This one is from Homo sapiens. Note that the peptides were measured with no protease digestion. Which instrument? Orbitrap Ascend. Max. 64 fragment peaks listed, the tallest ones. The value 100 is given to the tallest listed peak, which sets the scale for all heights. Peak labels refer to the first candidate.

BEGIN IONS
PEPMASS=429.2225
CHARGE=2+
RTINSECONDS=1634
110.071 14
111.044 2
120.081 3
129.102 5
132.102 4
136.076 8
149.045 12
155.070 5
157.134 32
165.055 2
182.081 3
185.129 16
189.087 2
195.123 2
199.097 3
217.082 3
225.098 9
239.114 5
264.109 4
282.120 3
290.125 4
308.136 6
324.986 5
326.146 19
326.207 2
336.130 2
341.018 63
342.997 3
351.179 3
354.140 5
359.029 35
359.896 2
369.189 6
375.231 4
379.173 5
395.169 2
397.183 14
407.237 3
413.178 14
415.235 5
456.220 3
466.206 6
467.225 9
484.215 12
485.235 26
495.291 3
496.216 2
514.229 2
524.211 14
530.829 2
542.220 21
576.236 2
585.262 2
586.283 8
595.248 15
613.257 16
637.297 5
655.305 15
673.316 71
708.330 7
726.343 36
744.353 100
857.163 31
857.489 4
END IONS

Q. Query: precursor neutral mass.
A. 856.430 Da, the result of (m/z minus 1.00728) times 2.

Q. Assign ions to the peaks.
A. 132.102 is y1 +L; 485.235 is y4 +HSE; 586.283 is y5 +T; 673.316 is y6 +S; 744.353 is y7 +A; 185.129 is b2 +IA; 726.343 is b7; 467.225 is y4-H2O; 655.305 is y6-H2O; 708.330 is b7-H2O; 157.134 is a2; 189.087 is int(ST); 217.082 is int(SE); 225.098 is int(HS); 239.114 is int(TH); 308.136 is int(STH-H2O); 326.146 is int(STH); 336.130 is int(HSE-H2O); 354.140 is int(HSE); 397.183 is int(ASTH); 413.178 is int(STHS); 110.071 is Imm-H

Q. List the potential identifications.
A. IASTHSEL (0.99)

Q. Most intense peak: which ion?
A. m/z 744.353 is identified as y7, representing the last 7 residues (ASTHSEL), charge 1+.

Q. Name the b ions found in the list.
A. b2 and b7.